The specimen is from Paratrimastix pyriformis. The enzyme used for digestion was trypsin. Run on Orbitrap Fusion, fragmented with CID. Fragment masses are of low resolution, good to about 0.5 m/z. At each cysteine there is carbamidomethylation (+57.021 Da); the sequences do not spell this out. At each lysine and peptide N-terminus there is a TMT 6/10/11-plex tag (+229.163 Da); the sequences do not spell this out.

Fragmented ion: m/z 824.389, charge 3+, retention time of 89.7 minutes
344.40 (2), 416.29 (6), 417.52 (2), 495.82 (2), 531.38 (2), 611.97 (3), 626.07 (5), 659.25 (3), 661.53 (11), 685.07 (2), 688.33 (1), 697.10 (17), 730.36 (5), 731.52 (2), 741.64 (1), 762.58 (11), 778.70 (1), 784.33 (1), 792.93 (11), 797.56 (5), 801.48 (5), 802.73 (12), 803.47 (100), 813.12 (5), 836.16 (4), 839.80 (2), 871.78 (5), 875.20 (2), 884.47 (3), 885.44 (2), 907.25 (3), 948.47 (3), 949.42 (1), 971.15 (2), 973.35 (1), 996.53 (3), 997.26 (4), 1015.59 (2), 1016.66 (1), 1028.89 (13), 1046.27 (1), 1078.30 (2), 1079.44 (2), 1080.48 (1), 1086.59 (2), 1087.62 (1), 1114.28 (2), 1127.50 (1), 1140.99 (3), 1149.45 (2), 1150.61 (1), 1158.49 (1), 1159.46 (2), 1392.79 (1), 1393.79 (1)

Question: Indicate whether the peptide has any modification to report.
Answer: Yes. Modification entry: oxidation on M13.

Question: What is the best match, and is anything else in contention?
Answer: ADRDESSPYAAMM[+15.9949]AAQDVAAR
Posterior probability: 95%

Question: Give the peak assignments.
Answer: b11(2+) at 697.10 | y19(2+) or b17(2+) at 1028.89 | b10(2+) at 661.53 | b12(2+) at 762.58 | y8 at 801.48 | b9(2+) at 626.07 | y7 at 730.36 | b13(2+) at 836.16 | b15(2+) at 907.25 | y9 at 948.47 | b4(2+) at 344.40 | y7+i at 731.52 | y9+i at 949.42

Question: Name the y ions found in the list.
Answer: y7, y8 and y9.

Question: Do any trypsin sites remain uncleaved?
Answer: 1, located after R3.